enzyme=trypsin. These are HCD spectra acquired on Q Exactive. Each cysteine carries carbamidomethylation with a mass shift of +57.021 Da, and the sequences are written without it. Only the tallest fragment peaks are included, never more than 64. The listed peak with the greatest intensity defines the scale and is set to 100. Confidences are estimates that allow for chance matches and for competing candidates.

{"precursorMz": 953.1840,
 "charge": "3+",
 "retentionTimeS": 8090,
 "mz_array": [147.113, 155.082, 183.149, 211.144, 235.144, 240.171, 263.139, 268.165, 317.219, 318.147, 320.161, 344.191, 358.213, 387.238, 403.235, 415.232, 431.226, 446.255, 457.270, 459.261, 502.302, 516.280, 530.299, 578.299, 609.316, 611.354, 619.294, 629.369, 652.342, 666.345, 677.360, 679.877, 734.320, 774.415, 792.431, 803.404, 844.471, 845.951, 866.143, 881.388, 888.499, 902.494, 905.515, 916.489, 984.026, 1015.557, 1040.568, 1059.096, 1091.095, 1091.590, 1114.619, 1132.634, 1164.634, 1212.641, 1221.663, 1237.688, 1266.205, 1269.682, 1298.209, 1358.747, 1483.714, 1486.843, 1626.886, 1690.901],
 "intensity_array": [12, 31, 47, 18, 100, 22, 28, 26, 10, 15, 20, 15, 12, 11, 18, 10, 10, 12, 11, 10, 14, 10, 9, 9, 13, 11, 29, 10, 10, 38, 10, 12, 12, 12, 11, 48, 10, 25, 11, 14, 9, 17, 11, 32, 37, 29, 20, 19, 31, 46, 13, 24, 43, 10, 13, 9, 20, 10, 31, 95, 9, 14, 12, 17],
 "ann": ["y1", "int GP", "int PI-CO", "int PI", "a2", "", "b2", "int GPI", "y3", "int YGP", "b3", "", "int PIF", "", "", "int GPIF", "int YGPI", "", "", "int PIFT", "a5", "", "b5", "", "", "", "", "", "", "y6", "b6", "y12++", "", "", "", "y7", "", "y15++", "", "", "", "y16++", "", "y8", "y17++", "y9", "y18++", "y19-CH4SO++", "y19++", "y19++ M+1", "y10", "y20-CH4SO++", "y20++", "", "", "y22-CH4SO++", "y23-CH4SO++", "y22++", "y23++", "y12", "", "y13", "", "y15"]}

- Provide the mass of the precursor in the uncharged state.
  Neutral mass: 2856.530 Da; formula: (m/z − 1.00728) × 3.

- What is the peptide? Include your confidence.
  VYGPIFTLYLGM[Oxidation]KPFVVLHGYEAVK
Confidence in the match: near certain

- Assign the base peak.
  Ion a2 is the peak at m/z 235.144: the first 2 residues (VY), charge 1+, minus CO.

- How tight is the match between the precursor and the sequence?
  +0.5 ppm, based on a calculated m/z of 953.1836.

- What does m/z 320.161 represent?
  m/z 320.161, ion b3, the first 3 residues (VYG), charge 1+.